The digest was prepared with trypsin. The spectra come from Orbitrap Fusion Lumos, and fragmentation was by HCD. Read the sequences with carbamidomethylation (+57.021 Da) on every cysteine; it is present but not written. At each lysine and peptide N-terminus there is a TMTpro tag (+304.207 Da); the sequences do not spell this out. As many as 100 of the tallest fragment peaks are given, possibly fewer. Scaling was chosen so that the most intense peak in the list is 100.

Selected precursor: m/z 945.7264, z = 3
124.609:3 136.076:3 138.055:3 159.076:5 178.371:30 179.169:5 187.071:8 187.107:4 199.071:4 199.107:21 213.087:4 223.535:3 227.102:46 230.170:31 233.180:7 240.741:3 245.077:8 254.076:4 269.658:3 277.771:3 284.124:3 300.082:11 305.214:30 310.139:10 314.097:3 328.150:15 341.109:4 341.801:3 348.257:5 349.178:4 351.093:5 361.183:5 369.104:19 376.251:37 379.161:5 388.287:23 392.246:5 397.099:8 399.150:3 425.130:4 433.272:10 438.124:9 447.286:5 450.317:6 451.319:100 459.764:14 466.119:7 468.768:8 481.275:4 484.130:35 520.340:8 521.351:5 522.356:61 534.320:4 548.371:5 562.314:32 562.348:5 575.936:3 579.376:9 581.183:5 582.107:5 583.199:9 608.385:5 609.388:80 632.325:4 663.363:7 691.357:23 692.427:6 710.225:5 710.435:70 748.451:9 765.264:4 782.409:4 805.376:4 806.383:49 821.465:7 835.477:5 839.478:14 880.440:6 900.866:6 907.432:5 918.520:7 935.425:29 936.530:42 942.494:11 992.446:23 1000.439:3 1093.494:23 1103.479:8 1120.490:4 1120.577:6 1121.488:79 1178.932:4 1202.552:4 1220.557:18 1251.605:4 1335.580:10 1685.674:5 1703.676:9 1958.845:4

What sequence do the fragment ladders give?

The precursor has m/z 945.7264 and charge 3+, which gives a neutral mass of 2834.157 Da.

With water plus a proton (19.018) as the starting point, the y ladder from the C-terminus reads:
y1 451.319: +432.301 = K(+304.21)
y2 522.356: +71.037 = A
y3 609.388: +87.032 = S
y4 710.435: +101.047 = T
y5 839.478: +129.043 = E
y6 936.530: +97.052 = P
Between the last y ion and the whole peptide (MH+): 1898.63 = an unread stretch

b ions: N-terminus first, starting mass one proton (1.007):
b1 376.251: +375.244 = A with the terminal +304.21
b2 433.272: +57.021 = G
b3 562.314: +129.042 = E
b4 691.357: +129.043 = E
b5 806.383: +115.026 = D
b6 935.425: +129.042 = E
b7 992.446: +57.021 = G
b8 1121.488: +129.042 = E
b9 1220.557: +99.069 = V
b10 1335.580: +115.023 = D

b 1335.580 plus y 936.530 differs from the neutral mass plus two protons by 564.06 = an unread stretch

Reading, N- to C-terminus: AGEEDEGEVD<gap 564.06>PETSAK (unresolved stretches are given as masses).

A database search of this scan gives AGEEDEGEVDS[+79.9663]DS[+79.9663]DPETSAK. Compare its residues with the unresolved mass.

S[+79.9663]DS[+79.9663]D weighs 564.051, for the gap of 564.06.
Whole peptide: calculated 2834.155 Da, measured 2834.157.

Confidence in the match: 0.99
Fragment assignments:
451.319	y1
522.356	y2
609.388	y3
710.435	y4
839.478	y5
936.530	y6
468.768	y6(2+)
376.251	b1
433.272	b2
562.314	b3
691.357	b4
806.383	b5
935.425	b6
992.446	b7
1121.488	b8
1220.557	b9
1335.580	b10
692.427	y4-H2O
821.465	y5-H2O
918.520	y6-H2O
459.764	y6-H2O(2+)
1120.577	y8-H3PO4
1103.479	b8-H2O
1202.552	b9-H2O
348.257	a1
534.320	a3
663.363	a4
907.432	a6
1093.494	a8
159.076	internal SA
187.071	internal GE
199.107	internal PE-CO
213.087	internal DP
227.102	internal PE
245.077	internal ED
310.139	internal PET-H2O
328.150	internal PET
305.214	whole tag